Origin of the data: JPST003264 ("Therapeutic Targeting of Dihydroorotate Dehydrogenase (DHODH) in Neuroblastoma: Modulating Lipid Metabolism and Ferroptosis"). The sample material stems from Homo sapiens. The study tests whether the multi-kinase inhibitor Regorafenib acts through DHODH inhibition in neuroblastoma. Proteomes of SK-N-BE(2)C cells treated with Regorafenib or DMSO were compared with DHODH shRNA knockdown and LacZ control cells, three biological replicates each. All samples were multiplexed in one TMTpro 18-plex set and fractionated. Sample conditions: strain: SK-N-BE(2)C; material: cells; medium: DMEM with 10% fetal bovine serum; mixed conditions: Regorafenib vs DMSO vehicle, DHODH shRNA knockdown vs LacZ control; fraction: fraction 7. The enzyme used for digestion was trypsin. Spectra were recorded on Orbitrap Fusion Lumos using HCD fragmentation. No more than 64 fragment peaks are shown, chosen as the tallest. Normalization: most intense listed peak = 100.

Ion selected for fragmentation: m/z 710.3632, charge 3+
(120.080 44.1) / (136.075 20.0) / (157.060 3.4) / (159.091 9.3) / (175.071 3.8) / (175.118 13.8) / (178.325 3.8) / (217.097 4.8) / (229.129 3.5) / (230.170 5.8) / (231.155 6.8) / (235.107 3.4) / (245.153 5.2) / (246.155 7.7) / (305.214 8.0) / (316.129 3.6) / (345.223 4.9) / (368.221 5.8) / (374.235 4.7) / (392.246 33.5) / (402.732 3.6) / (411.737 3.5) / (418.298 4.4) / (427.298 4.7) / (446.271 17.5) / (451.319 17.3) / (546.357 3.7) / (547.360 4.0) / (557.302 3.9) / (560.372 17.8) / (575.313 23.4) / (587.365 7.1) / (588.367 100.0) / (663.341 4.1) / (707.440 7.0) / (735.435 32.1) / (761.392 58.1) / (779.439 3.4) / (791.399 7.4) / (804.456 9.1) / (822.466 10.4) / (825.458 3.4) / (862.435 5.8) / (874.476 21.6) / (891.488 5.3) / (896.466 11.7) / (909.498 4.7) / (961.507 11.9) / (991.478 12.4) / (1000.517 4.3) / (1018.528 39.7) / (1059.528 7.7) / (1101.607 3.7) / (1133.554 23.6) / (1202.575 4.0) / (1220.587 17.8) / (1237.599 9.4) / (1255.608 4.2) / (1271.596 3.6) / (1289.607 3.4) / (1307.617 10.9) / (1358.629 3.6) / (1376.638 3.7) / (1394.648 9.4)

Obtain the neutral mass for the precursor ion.
2128.068 Da; that is (m/z − 1.00728) times 3.

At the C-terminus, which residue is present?
R, that is, arginine.

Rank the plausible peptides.
[TMTpro]-SPVFSSSDGSLWETVAR
Chance of being right: 99%
Also possible: n/a

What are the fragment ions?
{"120.080": "imm(F)", "157.060": "SS-H2O internal", "159.091": "imm(W)", "175.071": "SS internal", "175.118": "y1", "217.097": "FS-H2O internal", "229.129": "y2-NH3", "235.107": "FS internal", "246.155": "y2", "305.214": "cleaved tag", "316.129": "WE internal", "345.223": "y3", "392.246": "b1", "446.271": "y4", "557.302": "y5-H2O", "560.372": "a3", "575.313": "y5", "588.367": "b3", "707.440": "a4", "735.435": "b4", "761.392": "y6", "804.456": "b5-H2O", "822.466": "b5", "874.476": "y7", "891.488": "b6-H2O", "909.498": "b6", "961.507": "y8", "1000.517": "y9-H2O", "1018.528": "y9", "1133.554": "y10", "1202.575": "y11-H2O", "1220.587": "y11", "1237.599": "b10-H2O", "1255.608": "b10", "1289.607": "y12-H2O", "1307.617": "y12", "1376.638": "y13-H2O", "1394.648": "y13"}

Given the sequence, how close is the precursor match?
The theoretical value, m/z 710.3660, yields a relative error of -3.9 ppm.

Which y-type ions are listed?
y1, y2, y3, y4, y5, y6, y7, y8, y9, y10, y11, y12 and y13.

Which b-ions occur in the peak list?
b1, b3, b4, b5, b6 and b10.

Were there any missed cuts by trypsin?
None.